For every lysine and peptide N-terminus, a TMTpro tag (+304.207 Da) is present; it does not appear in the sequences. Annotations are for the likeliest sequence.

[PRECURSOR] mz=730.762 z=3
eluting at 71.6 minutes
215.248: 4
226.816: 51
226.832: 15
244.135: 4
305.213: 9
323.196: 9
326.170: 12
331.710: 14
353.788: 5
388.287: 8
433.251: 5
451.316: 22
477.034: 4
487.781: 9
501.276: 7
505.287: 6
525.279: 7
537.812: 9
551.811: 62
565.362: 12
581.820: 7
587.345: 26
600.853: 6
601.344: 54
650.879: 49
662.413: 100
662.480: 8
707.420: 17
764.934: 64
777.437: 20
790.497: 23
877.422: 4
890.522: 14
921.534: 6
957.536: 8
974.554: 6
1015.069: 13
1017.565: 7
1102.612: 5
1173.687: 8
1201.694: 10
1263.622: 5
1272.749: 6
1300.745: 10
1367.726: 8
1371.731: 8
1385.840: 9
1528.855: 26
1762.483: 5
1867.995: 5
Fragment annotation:
ion	m/z
y3	662.413
b11++	764.934
b7++	551.811
b8++	601.344
b9++	650.879
b11	1528.855
y1	451.316
y4	777.437
b10++	707.420
y5	890.522
y3++	331.710
internal LDP	326.170
y2	565.362
b9	1300.745
b6++	487.781
intact tag	305.213
y3-NH3++	323.196
b6-NH3	957.536
b6	974.554
a9	1272.749
b7	1102.612
Best candidate: DREGIVQVVLDPNK, 0.99
Modifications: only the fixed ones
Theoretical neutral mass: 2189.2665 Da
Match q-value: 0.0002
Protein: Aspartate--tRNA(Asp/Asn) ligase (aspS, Q6MI59)
Protein positions: 85-98
Organism: Bdellovibrio bacteriovorus
Order not fixed by the main ion series: D1-V6

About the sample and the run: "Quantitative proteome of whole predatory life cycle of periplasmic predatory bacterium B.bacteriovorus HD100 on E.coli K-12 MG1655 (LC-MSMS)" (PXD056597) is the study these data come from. Organism of origin: Bdellovibrio bacteriovorus HD100. Sample details: strain: HD100 and K-12 MG1655; material: cell pellet; genotype: wild type; medium: Ca/HEPES buffer. Digested with trypsin. Instrument | Orbitrap Fusion Lumos.